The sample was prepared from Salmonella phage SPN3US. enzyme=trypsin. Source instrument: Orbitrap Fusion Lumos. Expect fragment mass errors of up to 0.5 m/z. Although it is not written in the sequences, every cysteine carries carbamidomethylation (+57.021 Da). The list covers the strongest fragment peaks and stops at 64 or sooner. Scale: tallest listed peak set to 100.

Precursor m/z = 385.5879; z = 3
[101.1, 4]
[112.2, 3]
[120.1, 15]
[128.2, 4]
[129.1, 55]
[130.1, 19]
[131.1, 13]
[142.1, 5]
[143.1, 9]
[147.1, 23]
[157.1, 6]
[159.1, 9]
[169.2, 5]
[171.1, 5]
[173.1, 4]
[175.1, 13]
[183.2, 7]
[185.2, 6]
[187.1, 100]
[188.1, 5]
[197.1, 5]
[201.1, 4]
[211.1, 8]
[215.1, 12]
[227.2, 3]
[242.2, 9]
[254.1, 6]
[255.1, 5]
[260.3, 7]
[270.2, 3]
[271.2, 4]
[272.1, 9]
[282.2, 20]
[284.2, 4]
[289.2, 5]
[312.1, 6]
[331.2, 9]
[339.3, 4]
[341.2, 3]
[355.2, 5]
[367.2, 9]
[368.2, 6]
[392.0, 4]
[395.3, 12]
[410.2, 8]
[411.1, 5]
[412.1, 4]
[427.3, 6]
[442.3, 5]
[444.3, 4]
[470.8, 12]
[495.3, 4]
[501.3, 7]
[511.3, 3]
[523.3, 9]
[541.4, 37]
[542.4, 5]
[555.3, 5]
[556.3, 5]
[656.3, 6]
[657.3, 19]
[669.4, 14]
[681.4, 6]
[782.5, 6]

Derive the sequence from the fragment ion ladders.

A precursor at m/z 385.5879 with charge 3+ means a neutral mass of 1153.742 Da.

y ladder (C-terminus first), start = water + proton (19.018):
y1 147.1: +128.1 = K/Q
y2 260.3: +113.2 = L/I
y3 331.2: +70.9 = A
y4 444.3: +113.1 = L/I
y5 541.4: +97.1 = P
y6 669.4: +128.0 = K/Q
y7 782.5: +113.1 = L/I
Remaining mass between the last y ion and MH+: 372.2 = possibly W + W

Putting the steps together: <gap 372.2>L(K/Q)PLAL(K/Q). This is not a full sequence. L stands for leucine or isoleucine, which have the same mass.

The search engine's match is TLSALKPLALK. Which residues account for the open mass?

- TLSA: calculated 372.201, observed 372.2
Total: 1153.743 Da calculated, 1153.742 Da from the precursor.

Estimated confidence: 0.99
Interpreted peaks: y1-18 at 129.1, y1 at 147.1, a2 at 187.1, b2-18 at 197.1, b2 at 215.1, y2-18 at 242.2, y2 at 260.3, y5^2 at 271.2, b3-18 at 284.2, y3 at 331.2, b4-18 at 355.2, y4 at 444.3, y9^2 at 470.8, y5 at 541.4, y5+i at 542.4, y6 at 669.4, y7 at 782.5